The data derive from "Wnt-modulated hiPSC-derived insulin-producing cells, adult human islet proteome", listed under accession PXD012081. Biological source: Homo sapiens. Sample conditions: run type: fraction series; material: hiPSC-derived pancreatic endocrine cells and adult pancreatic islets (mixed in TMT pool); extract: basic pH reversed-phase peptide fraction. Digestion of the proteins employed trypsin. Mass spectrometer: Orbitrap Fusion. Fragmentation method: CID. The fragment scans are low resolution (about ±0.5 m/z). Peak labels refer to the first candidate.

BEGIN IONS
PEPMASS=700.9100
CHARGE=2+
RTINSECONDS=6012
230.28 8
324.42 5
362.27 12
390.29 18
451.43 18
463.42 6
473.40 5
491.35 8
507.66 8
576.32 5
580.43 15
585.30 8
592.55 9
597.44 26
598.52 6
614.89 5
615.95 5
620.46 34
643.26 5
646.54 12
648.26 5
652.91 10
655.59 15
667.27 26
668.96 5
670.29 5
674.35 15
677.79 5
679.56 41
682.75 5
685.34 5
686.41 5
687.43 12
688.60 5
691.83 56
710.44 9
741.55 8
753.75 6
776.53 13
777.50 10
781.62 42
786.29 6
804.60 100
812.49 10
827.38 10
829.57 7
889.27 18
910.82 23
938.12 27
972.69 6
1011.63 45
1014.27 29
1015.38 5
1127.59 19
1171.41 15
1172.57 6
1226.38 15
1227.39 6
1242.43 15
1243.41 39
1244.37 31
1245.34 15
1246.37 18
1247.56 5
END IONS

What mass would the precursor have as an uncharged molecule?
Subtract 1.00728 from the m/z and multiply the result by 2: 1399.805 Da.

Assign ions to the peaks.
b5 804.60
precursor-H2O++ 691.83
y9 1011.63
y7 781.62
b3 620.46
y5 597.44
y8 910.82
b8 1127.59
b1 390.29
y5-NH3 580.43
a1 362.27
a3 592.55
y6 710.44
b2 491.35
a2 463.42
y5 iso1 598.52
b2-H2O 473.40

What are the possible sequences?
[+229.1629]-C[+57.0215]TEALPLLVR
Conf.: 99%
Other possibilities: none

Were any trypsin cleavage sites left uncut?
Count: 0.

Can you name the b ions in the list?
b1, b2, b3, b5 and b8.

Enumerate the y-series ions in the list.
y5, y6, y7, y8 and y9.